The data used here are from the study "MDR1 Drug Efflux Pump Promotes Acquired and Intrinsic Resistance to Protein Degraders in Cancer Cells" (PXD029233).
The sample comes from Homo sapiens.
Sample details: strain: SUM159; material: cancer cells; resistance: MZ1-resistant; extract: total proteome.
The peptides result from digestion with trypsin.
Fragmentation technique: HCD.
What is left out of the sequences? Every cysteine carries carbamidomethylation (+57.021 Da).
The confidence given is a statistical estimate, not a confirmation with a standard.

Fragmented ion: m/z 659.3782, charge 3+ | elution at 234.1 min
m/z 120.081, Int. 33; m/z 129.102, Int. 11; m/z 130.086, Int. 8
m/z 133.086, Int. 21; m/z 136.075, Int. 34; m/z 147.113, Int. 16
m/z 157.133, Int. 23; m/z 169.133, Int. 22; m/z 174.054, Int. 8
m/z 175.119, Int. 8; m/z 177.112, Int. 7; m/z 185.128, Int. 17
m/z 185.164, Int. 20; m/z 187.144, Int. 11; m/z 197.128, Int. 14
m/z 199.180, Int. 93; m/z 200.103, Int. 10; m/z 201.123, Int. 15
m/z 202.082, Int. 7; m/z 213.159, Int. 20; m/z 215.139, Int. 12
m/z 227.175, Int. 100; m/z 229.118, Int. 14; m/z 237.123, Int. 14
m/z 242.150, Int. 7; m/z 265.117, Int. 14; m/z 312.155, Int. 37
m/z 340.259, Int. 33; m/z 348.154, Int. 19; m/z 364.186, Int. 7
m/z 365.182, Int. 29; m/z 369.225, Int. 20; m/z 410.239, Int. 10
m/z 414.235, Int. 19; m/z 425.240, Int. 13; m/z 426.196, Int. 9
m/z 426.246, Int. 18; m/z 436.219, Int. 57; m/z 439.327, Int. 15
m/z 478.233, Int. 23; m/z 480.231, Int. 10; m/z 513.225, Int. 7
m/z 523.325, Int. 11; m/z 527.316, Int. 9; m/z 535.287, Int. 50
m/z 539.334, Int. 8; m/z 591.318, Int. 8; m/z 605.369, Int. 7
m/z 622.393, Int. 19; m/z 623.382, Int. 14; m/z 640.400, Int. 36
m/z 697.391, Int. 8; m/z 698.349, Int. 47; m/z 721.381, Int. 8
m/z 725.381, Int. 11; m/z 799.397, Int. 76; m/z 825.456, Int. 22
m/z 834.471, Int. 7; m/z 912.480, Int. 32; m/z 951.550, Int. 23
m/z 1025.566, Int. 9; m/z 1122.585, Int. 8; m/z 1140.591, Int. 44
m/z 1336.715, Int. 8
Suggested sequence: LLIVSNPVDILTYVAW[+31.9898]K (likely) / LIIVSNPVDILTYVAW[+31.9898]K (unlikely)
Measured neutral mass: 1975.113 Da
Interpreted peaks (first sequence):
y1-H2O: 129.102
y1-NH3: 130.086
imm Y: 136.075
y1: 147.113
int PV-CO: 169.133
int IV-CO: 185.164
int LT-CO: 187.144
int PV: 197.128
a2: 199.180
int DI-CO: 201.123
int SN: 202.082
int IV: 213.159
int LT: 215.139
b2: 227.175
int DI: 229.118
int TY-CO: 237.123
int TY: 265.117
int PVD: 312.155
b3: 340.259
y2-NH3: 348.154
int TYV: 364.186
y2: 365.182
int IVSN: 414.235
int PVDI: 425.240
int NPVD: 426.196
y3: 436.219
b4: 439.327
y4: 535.287
b6-H2O: 622.393
b6: 640.400
y5: 698.349
y6: 799.397
y7: 912.480
b9: 951.550
y8: 1025.566
y9-H2O: 1122.585
y9: 1140.591
y11: 1336.715